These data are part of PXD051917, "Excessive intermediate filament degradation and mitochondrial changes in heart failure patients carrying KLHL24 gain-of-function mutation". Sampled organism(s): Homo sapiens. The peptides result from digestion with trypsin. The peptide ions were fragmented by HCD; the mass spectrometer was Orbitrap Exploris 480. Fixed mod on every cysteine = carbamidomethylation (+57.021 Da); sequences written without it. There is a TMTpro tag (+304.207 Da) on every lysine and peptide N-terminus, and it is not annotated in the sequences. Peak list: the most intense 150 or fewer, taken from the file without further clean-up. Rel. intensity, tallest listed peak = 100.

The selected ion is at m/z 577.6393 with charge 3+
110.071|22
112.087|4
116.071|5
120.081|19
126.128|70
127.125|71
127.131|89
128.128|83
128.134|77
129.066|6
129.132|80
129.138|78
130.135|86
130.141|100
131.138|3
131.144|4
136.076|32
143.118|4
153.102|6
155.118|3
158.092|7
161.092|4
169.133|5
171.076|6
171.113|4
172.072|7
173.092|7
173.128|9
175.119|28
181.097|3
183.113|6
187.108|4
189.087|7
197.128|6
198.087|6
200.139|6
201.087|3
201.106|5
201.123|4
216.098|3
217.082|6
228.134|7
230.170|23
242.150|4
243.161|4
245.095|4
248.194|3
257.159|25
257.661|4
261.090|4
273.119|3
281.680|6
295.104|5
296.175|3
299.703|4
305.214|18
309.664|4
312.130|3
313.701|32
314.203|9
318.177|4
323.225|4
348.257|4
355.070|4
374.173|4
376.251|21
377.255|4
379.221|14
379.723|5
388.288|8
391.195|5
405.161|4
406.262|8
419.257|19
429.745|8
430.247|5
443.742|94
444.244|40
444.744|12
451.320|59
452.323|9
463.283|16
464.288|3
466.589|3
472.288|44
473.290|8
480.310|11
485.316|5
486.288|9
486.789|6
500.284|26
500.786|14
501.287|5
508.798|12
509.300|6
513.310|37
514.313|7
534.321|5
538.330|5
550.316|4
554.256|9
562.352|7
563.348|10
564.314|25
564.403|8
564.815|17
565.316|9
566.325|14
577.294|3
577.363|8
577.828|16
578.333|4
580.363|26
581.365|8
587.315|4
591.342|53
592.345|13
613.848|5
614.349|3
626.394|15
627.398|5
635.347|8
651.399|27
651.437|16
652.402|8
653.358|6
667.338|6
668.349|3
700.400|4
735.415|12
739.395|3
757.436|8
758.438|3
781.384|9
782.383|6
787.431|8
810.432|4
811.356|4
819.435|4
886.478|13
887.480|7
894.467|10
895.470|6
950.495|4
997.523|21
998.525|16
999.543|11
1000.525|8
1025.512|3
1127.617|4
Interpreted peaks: 175.119 y(1) +R, 472.288 y(4) +PVT, 587.315 y(5) +D, 700.400 y(6) +I, 787.431 y(7) +S, 950.495 y(8) +Y, 419.257 b(1) +N, 566.325 b(2) +F, 653.358 b(3) +S, 158.092 y(1)-NH3, 228.134 y(4)-NH3²⁺, 635.347 b(3)-H2O, 538.330 a(2), 112.087 imm R-NH3, 120.081 imm F, 136.076 imm Y, 305.214 intact tag, 126.128 reporter, 127.125 reporter, 127.131 reporter, 128.128 reporter, 128.134 reporter, 129.132 reporter, 129.138 reporter, 130.135 reporter, 130.141 reporter, 131.138 reporter, 131.144 reporter, 473.290 y(4) iso1
Peptide: NFSQYSIDPVTR - 99%
Mods: only the fixed ones
Theoretical neutral mass: 1729.8960 Da
Mass error: +0.0 ppm
Explained intensity: 44%
Bond coverage: 9 of 11
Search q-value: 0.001
From protein: [F-actin]-monooxygenase MICAL3 (MICAL3, Q7RTP6)
Residues: 459-470
Organism: Homo sapiens
Measured neutral mass: 1729.896 Da
Stretches of unproven order: P9-T11
Further peaks fit a co-eluting peptide: AHLMEIQVNGGTVAEK (4+, m/z 577.08): 451.320 y(1), 513.310 b(2), 580.363 y(2), 626.394 b(3), 651.399 y(3), 757.436 b(4), 886.478 b(5), 1127.617 b(7)